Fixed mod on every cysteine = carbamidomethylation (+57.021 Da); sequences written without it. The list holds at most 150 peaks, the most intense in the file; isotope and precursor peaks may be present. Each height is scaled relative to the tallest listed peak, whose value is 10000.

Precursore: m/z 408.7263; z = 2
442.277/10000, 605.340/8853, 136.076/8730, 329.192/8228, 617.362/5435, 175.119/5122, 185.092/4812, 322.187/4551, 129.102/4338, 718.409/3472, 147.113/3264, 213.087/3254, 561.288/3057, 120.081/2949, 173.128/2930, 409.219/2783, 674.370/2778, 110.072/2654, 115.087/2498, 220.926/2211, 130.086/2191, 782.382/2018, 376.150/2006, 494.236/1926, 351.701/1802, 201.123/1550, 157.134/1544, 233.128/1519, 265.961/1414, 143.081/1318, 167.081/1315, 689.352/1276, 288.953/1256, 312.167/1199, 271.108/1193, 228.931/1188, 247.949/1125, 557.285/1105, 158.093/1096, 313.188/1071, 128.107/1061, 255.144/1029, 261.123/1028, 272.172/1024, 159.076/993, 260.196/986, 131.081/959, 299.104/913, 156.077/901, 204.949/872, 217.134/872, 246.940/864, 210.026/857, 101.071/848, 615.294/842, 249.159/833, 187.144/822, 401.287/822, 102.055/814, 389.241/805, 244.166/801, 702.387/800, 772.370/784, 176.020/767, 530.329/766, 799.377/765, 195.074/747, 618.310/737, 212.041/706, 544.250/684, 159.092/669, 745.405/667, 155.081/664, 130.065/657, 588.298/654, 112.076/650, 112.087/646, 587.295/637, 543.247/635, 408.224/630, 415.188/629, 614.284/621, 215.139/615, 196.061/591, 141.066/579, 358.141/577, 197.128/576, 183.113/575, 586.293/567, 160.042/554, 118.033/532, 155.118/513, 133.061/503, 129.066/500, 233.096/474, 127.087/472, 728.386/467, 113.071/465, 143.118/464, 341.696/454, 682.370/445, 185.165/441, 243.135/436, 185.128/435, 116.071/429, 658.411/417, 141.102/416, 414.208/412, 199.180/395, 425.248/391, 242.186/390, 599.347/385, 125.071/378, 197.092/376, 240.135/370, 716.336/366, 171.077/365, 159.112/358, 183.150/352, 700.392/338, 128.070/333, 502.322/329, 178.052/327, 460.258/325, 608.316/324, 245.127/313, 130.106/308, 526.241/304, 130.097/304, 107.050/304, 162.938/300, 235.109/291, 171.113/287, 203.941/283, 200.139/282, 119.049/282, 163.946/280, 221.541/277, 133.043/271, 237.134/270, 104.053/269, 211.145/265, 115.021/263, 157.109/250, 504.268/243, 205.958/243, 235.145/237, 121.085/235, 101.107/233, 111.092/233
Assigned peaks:
K immonium: 101.107
E immonium: 102.055
a2: 115.087
b2-H2O: 125.071
y1-H2O: 129.102
y1-NH3: 130.086
b2: 143.081
y1: 147.113
b4: 313.188
y3: 389.241
y4: 504.268
y5: 561.288
y6: 674.370
y7-NH3: 728.386
y7: 745.405
Proposed sequence: AALGDLEK
Conf.: 90%
Modifications: none
Elemental formula: C35H61N9O13
Precursor error: -1.0 ppm
Neutral mass: 815.438 Da
Order taken from the database: L6-E7

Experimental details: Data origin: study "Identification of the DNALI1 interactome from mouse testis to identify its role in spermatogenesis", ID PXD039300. This one is from Mus musculus. Conditions of this sample: material: testis; genotype: wild type; treatment: anti-DNALI1 immunoprecipitation; extract: anti-DNALI1 immunoprecipitate; method: Orbitrap Fusion HCD DDA. The proteins underwent trypsin digestion. The peak lists were processed by MaxQuant, which moves fragments of known charge to their 1+ m/z.